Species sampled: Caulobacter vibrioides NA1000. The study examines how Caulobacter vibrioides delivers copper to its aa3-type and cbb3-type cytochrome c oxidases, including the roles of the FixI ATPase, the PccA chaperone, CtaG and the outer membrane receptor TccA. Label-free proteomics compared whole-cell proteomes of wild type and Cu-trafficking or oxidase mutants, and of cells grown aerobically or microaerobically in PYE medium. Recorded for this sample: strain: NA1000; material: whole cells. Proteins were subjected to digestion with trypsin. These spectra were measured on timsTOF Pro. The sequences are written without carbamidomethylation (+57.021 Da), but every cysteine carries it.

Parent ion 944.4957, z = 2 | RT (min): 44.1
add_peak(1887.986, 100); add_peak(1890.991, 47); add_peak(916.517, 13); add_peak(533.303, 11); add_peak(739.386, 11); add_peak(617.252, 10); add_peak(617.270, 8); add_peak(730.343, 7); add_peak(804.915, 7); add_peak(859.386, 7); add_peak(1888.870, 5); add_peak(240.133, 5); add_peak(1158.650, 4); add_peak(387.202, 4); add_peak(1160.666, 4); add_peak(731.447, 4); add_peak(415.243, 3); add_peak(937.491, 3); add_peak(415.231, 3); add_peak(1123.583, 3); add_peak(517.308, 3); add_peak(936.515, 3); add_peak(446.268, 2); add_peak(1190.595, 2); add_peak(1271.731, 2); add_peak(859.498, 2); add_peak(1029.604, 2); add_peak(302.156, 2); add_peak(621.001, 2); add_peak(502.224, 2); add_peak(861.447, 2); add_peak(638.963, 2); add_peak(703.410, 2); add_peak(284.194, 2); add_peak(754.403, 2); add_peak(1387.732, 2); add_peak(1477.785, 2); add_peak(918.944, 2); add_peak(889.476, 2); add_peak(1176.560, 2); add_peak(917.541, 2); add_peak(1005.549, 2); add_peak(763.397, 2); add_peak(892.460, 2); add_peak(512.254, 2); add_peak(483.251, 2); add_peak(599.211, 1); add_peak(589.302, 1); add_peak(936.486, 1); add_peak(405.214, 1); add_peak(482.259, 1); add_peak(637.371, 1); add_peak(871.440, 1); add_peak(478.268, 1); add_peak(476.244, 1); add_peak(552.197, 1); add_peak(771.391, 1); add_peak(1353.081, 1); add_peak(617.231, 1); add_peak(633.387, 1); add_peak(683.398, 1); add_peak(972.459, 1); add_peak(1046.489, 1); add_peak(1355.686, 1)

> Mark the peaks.
446.268 y4, 533.303 y5 +S, 731.447 y7 +VV, 859.498 y8 +Q, 916.517 y9 +G, 1029.604 y10 +I, 1158.650 y11 +E, 1271.731 y12 +I, 240.133 b3 +PAA, 387.202 b4 +F, 502.224 b5 +D, 617.252 b6 +D, 730.343 b7 +I, 859.386 b8 +E, 972.459 b9 +I, 1355.686 b13, 1887.986 precursor

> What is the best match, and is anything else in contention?
PAAFDDIEIGQVVSLGTR (prob. 99%)

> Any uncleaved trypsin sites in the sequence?
There are none.

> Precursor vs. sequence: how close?
That is an error of +1.6 ppm, since the calculated m/z is 944.4942.

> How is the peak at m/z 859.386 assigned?
m/z 859.386 is assigned as b8, that is, the first 8 residues (PAAFDDIE), charge 1+.